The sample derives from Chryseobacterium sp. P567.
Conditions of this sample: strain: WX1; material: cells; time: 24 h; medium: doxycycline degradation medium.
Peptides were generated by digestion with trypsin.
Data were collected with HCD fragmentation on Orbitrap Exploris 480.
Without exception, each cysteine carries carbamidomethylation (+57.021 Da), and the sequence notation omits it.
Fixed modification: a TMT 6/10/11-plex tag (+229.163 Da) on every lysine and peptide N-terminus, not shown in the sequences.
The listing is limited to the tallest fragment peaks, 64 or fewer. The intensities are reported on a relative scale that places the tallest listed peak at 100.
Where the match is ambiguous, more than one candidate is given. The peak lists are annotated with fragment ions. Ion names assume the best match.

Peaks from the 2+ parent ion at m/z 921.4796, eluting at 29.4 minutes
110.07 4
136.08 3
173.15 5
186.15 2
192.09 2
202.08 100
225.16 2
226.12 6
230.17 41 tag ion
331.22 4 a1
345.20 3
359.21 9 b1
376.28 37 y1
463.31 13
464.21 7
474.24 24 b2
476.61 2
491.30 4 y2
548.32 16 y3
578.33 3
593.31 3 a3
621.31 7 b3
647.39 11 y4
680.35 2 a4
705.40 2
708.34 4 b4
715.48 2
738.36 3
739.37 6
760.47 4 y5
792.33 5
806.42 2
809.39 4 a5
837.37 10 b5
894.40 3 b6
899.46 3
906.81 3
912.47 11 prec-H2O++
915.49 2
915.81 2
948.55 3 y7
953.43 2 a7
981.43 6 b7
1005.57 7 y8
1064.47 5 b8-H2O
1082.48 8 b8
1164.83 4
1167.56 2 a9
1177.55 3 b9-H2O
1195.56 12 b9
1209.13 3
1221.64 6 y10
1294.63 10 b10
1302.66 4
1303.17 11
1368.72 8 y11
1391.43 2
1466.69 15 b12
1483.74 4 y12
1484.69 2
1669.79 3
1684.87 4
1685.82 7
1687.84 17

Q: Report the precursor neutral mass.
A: 1840.945 Da, from (m/z − 1.00728) × 2.

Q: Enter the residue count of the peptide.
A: It contains 13 residues.

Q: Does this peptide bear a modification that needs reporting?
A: Nope.

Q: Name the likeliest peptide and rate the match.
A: EDFSEGSTIVGDK
ID confidence: very high

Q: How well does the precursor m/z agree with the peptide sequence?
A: Theoretical m/z = 921.4803, thus error = -0.7 ppm.

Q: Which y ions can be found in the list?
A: y1, y2, y3, y4, y5, y7, y8, y10, y11 and y12.